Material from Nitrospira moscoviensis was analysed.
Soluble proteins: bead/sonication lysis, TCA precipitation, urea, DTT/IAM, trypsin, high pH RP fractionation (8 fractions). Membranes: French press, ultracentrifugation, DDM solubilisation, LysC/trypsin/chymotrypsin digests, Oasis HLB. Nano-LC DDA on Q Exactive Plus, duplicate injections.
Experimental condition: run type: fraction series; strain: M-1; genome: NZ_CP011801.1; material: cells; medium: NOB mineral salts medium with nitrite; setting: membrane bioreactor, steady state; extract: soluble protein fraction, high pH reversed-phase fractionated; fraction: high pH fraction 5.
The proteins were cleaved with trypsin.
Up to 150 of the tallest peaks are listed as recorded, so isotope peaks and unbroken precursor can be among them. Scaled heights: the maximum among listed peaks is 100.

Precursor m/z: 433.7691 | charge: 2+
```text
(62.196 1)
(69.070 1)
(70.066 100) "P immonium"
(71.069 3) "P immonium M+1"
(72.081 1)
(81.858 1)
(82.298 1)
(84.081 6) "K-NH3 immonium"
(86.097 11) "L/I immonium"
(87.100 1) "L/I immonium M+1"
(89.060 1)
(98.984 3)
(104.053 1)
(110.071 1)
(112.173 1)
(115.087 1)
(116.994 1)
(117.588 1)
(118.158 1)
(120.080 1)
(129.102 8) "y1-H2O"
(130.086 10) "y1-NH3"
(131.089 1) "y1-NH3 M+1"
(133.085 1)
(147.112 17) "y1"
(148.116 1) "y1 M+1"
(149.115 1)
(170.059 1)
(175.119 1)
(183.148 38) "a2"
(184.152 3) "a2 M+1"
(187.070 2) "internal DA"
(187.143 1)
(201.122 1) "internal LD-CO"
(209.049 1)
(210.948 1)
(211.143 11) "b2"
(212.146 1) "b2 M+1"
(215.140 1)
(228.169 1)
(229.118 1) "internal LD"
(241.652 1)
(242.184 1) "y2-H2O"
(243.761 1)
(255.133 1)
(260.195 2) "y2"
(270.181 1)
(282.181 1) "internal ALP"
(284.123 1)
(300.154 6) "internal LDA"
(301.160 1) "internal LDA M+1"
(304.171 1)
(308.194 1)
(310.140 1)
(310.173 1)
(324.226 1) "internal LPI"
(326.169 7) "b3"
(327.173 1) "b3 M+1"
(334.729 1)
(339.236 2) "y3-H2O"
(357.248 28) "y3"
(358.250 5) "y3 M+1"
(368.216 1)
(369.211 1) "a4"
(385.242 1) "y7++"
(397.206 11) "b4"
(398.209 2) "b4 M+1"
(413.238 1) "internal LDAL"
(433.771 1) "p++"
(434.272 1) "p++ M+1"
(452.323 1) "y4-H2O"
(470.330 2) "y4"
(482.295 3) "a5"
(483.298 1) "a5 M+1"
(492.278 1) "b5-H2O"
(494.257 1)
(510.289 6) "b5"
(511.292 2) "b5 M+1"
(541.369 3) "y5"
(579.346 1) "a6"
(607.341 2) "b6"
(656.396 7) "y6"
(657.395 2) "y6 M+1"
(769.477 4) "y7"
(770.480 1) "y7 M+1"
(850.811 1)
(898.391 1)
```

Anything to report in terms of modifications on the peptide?
No, none to report.

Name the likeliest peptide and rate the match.
PLDALPIK (0.99)